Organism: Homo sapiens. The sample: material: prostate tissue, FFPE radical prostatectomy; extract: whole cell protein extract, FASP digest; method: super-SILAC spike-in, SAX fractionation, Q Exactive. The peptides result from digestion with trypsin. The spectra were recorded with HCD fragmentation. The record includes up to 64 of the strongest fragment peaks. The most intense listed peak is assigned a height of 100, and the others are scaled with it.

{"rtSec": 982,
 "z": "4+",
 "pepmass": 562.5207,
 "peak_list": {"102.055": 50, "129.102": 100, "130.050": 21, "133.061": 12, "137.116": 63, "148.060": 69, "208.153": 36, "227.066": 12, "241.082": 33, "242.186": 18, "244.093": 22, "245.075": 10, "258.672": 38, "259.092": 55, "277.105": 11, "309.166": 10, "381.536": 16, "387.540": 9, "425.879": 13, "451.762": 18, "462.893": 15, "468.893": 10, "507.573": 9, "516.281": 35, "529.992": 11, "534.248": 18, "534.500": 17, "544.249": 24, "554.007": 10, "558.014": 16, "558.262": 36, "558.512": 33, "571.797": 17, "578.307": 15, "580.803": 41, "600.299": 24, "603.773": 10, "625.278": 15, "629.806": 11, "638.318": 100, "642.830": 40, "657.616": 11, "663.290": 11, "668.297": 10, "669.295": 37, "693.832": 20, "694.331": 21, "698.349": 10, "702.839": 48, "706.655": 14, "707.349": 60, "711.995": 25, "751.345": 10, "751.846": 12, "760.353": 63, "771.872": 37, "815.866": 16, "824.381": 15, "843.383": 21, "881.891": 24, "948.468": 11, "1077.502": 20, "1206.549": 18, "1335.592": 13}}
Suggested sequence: LKDQDQDEDEEEKEKRGR
Probability correct: 99%
Molecular formula: C89H147N29O39 | Precursor mass error: +5.6 ppm | Protein match: General transcription factor IIF subunit 1 (GTF2F1, P35269) | Location: 182-199 | Taxon: Homo sapiens | Precursor neutral mass: 2246.054 Da
Fragment matches:
258.672	y4^2+
451.762	y7^2+ +EKE
516.281	y8^2+ +E
580.803	y9^2+ +E
387.540	y9^3+
638.318	y10^2+ +D
425.879	y10^3+
702.839	y11^2+ +E
468.893	y11^3+
760.353	y12^2+ +D
824.381	y13^2+ +Q
881.891	y14^2+ +D
669.295	y16^3+ +DQ
711.995	y17^3+ +K
534.248	y17^4+
242.186	b2 +LK
600.299	b5 +DQD
843.383	b7 +QD
571.797	y9-H2O^2+
629.806	y10-NH3^2+
693.832	y11-H2O^2+
694.331	y11-NH3^2+
751.345	y12-H2O^2+
751.846	y12-NH3^2+
815.866	y13-NH3^2+
558.014	p-H2O^4+
558.262	p-NH3^4+
227.066	internal-DE-H2O
241.082	internal-EE-H2O
244.093	internal-DQ
245.075	internal-DE
259.092	internal-EE
102.055	immonium E
534.500	y17^4+ isotope
558.512	p-NH3^4+ isotope